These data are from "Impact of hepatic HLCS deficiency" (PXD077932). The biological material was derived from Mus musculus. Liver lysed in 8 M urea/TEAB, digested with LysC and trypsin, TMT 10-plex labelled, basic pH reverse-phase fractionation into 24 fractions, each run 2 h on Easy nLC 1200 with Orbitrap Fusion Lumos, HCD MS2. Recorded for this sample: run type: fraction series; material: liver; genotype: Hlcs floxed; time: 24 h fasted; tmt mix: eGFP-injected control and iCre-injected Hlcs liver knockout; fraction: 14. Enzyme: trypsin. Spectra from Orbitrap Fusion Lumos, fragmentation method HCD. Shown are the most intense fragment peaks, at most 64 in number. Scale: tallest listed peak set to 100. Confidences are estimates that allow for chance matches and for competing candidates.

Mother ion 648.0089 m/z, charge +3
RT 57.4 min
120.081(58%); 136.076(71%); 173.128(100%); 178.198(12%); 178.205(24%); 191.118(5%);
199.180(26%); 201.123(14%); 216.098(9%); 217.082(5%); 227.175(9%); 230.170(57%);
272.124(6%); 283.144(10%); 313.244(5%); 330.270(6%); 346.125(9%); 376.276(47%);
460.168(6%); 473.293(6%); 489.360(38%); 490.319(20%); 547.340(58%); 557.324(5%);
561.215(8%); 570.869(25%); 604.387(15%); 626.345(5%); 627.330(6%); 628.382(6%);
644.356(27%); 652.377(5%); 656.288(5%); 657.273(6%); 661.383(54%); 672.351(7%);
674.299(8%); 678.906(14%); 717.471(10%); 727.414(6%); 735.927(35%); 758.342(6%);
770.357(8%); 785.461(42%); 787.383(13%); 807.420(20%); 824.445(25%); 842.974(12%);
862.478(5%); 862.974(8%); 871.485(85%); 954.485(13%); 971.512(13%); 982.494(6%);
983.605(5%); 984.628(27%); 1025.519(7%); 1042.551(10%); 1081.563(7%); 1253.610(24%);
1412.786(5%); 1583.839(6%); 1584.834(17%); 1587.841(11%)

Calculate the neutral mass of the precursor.
The value is 1941.005 Da, the product of (m/z − 1.00728) and 3.

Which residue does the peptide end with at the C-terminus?
Lysine, K.

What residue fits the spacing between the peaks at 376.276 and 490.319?
Peak-to-peak difference 114.043; matches asparagine (N), residue mass 114.043.

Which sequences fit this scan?
1. LITNSEEIAFYNGNK[TMT6plex] (firm, 99%)

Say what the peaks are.
- y_1, 376.276
- y_2, 490.319
- y_3, 547.340
- y_4, 661.383
- y_5, 824.445
- y_7, 1042.551
- b_2, 227.175
- b_7, 787.383
- b_9, 971.512
- y_2-NH3, 473.293
- y_4-NH3, 644.356
- y_5-NH3, 807.420
- y_7-NH3, 1025.519
- b_7-NH3, 770.357
- b_9-NH3, 954.485
- a_2, 199.180
- int. SEE, 346.125
- int. NSEE, 460.168
- immonium F, 120.081
- immonium Y, 136.076
- intact tag, 230.170

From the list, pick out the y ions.
y1, y2, y3, y4, y5 and y7.

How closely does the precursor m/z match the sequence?
The deviation from the calculated m/z of 648.0088 is +0.1 ppm.

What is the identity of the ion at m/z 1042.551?
m/z 1042.551 represents y_7, namely the last 7 residues (AFYNGNK), charge 1+.

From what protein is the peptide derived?
ATP-binding cassette sub-family D member 3 (Abcd3, P55096), residues 272 to 286.